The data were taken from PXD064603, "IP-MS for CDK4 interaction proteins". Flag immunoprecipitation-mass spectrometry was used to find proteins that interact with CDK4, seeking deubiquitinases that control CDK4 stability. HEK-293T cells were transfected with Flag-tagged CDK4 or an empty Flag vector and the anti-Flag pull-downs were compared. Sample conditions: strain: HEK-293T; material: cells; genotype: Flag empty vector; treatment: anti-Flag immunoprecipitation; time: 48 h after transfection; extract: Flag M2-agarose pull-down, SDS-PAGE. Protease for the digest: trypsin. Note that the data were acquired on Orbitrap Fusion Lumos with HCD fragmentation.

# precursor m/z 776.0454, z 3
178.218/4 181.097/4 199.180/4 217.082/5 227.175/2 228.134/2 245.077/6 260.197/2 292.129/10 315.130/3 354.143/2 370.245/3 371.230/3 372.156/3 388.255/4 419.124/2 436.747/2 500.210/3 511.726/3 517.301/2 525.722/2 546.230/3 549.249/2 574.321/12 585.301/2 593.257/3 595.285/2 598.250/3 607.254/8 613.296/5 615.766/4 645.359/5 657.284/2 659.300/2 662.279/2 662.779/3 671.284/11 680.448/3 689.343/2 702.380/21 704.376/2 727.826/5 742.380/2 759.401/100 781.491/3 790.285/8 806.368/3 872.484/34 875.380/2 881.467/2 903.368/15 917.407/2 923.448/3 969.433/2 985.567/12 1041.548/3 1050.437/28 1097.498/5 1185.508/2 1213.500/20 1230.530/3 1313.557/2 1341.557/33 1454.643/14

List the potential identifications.
  DEC[Propionamide]SFHIFYQLLGGAGEQLK - 90%

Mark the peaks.
199.180 [internal LL-CO], 217.082 [a2], 227.175 [internal LL], 228.134 [internal LGG], 245.077 [b2], 260.197 [y2], 292.129 [internal YQ], 315.130 [internal GEQ], 370.245 [y3-H2O], 371.230 [y3-NH3], 388.255 [y3], 419.124 [b3], 436.747 [y9^2+], 517.301 [y4], 525.722 [b8^2+], 574.321 [y5], 598.250 [b9-H2O^2+], 607.254 [b9^2+], 645.359 [y6], 662.279 [b10-H2O^2+], 662.779 [b10-H2O^2+ 13C], 671.284 [b10^2+], 702.380 [y7], 727.826 [b11^2+], 742.380 [y8-NH3], 759.401 [y8], 790.285 [b6], 872.484 [y9], 903.368 [b7], 985.567 [y10], 1050.437 [b8], 1185.508 [a9], 1213.500 [b9], 1313.557 [a10], 1341.557 [b10], 1454.643 [b11]